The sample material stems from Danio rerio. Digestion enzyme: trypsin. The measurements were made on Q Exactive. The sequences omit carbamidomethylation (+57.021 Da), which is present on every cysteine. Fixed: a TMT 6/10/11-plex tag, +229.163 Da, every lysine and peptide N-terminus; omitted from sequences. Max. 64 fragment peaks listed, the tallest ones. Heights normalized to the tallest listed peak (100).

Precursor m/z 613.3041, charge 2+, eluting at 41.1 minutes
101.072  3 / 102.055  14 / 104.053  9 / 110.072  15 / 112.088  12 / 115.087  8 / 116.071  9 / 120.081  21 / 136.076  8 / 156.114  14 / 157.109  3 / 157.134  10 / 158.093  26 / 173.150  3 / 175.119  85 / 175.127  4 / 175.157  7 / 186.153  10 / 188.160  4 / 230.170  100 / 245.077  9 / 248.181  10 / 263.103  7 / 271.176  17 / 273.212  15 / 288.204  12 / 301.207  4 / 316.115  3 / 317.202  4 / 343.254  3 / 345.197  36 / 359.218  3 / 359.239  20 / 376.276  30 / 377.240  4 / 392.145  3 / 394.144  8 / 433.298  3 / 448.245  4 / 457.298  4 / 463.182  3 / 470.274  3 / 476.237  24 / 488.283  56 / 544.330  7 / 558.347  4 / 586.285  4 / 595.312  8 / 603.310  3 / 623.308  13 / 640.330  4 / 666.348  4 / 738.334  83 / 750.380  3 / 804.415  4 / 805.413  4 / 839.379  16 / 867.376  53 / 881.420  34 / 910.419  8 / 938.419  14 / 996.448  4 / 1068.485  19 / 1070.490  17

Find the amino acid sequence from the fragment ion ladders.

Precursor neutral mass is 1224.594 Da (m/z 613.3041, charge state 2+).

y series from the C-terminal end, starting value H2O + H+ (19.018):
y1 175.119: +156.101 = R
y2 288.204: +113.085 = L/I
y3 359.239: +71.035 = A
y4 488.283: +129.044 = E
y5 603.310: +115.027 = D
y6 750.380: +147.070 = F
y7 881.420: +131.040 = M
Going from the last y ion to the whole peptide (MH+): 344.18 = D with the terminal +229.16

b ladder as read from the N-terminus, with a proton (1.007) as the base:
b1 345.197: +344.190 = D with the terminal +229.16
b2 476.237: +131.040 = M
b3 623.308: +147.071 = F
b4 738.334: +115.026 = D
b5 867.376: +129.042 = E
b6 938.419: +71.043 = A
From the end of the b ladder to the whole peptide (MH+, less water): 269.17 = tentatively L/I + R, order unknown

Matched peptide: DMFDEALR. Calculated mass: 1224.601 Da. These steps cannot tell L from I.

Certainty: 99%
Peak assignments: cleaved tag (230.170), y1 (175.119), b4 (738.334), y4 (488.283), b5 (867.376), b1 (345.197), y7 (881.420), y1-NH3 (158.093), b2 (476.237), Imm-F (120.081), y3 (359.239), y2-NH3 (271.176), a5 (839.379), b6 (938.419), Imm-E (102.055), b3 (623.308), Imm-R-NH3 (112.088), y2 (288.204), Imm-M (104.053), DE internal (245.077), a3 (595.312), MFD internal (394.144), a6 (910.419), FD internal (263.103), a2 (448.245), y5-NH3 (586.285), a1 (317.202), y5 (603.310), y4-H2O (470.274), y6 (750.380), DEA internal (316.115), FDE internal (392.145), y1-H2O (157.109), FDEA internal (463.182)